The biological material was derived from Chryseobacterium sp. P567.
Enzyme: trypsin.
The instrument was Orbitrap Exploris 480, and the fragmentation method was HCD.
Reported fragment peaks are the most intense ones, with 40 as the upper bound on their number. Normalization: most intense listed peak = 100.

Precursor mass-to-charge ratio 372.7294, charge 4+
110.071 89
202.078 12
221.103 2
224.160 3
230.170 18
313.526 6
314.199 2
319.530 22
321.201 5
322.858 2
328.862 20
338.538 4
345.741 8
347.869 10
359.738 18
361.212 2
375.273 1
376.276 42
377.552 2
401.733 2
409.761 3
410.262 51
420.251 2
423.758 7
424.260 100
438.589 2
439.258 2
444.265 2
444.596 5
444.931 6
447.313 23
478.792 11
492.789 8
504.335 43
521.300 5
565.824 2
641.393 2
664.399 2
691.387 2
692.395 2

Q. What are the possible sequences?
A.
- [TMT6plex]-MK[TMT6plex]EHGAK[TMT6plex]: confident

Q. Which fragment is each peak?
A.
H immonium 110.071
y(2)²⁺ 224.160
intact tag 230.170
y(4)²⁺ 321.201
b(4)³⁺ 328.862
b(5)³⁺ 347.869
b(2)²⁺ 359.738
b(1) 361.212
y(1) 376.276
b(3)²⁺ 424.260
y(2) 447.313
b(4)²⁺ 492.789
y(3) 504.335
b(5)²⁺ 521.300
y(4) 641.393

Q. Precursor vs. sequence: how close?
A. m/z (calc) = 372.7297; error = -0.9 ppm.

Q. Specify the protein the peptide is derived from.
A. Phosphoenolpyruvate carboxykinase (ATP) (pckA, A0A1Z3W7W2, Chryseobacterium indologenes), residues 422 to 428; it is shared, with other genes numbering 1.

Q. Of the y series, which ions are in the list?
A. y1, y2, y3 and y4.